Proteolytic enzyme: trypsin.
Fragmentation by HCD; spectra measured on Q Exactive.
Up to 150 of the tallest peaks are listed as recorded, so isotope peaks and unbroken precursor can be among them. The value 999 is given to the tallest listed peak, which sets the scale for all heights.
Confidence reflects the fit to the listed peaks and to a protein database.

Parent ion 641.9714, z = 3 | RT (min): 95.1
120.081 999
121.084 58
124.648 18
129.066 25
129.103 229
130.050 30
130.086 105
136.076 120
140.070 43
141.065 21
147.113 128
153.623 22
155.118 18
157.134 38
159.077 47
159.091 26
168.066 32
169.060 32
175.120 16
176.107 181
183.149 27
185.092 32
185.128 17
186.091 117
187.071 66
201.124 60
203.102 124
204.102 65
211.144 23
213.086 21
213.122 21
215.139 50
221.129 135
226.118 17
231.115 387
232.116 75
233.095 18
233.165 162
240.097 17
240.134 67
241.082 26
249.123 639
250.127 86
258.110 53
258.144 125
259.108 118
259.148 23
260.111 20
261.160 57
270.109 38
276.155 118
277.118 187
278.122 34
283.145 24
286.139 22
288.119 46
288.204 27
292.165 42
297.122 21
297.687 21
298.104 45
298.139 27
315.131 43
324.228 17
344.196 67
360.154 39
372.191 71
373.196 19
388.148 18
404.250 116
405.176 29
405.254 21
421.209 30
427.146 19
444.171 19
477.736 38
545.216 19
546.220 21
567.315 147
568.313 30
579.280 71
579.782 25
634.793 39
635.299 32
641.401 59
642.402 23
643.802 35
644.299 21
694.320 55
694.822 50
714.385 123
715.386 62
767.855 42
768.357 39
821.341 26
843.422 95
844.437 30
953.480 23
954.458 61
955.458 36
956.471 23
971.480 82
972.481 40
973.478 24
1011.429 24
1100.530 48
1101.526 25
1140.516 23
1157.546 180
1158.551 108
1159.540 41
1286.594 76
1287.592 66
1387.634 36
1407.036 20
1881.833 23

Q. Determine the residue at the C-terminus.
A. It is lysine (K).

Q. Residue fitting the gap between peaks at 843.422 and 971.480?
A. The peaks are 128.058 apart, matching glutamine (Q) with residue mass 128.059.

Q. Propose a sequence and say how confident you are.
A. EFIFTEGEQEFYKEK, 99%

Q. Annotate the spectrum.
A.
147.113  y1
276.155  y2
404.250  y3
567.315  y4
714.385  y5
843.422  y6
971.480  y7
1100.530  y8
1157.546  y9
579.280  y9^2
1286.594  y10
643.802  y10^2
1387.634  y11
694.320  y11^2
767.855  y12^2
277.118  b2
129.103  y1-H2O
130.086  y1-NH3
258.144  y2-H2O
953.480  y7-H2O
954.458  y7-NH3
477.736  y7-NH3^2
1140.516  y9-NH3
634.793  y10-H2O^2
259.108  b2-H2O
372.191  b3-H2O
249.123  a2
159.077  internal-EG-CO
169.060  internal-EG-H2O
187.071  internal-EG
233.165  internal-FI-CO
240.097  internal-EQ-H2O
258.110  internal-EQ
261.160  internal-FI
270.109  internal-TEG-H2O
288.119  internal-TEG
292.165  internal-YK
315.131  internal-GEQ
405.176  internal-QEF
421.209  internal-YKE
444.171  internal-EGEQ
120.081  imm(F)
136.076  imm(Y)
121.084  imm(F)+i
250.127  a2+i
259.148  y2-H2O+i
260.111  b2-H2O+i
278.122  b2+i
373.196  b3-H2O+i
405.254  y3+i
579.782  y9^2+i
635.299  y10-H2O^2+i
644.299  y10^2+i
694.822  y11^2+i
715.386  y5+i
768.357  y12^2+i
955.458  y7-NH3+i
972.481  y7+i
973.478  y7+2i
1101.526  y8+i
1158.551  y9+i
1287.592  y10+i

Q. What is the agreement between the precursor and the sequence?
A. The calculated value is m/z 641.9719, and the resulting error is -0.7 ppm.

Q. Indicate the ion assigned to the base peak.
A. You are looking at imm(F) at m/z 120.081, which corresponds to the immonium ion of phenylalanine.

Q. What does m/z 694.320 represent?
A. It is y11^2 at m/z 694.320: the last 11 residues (TEGEQEFYKEK), charge 2+.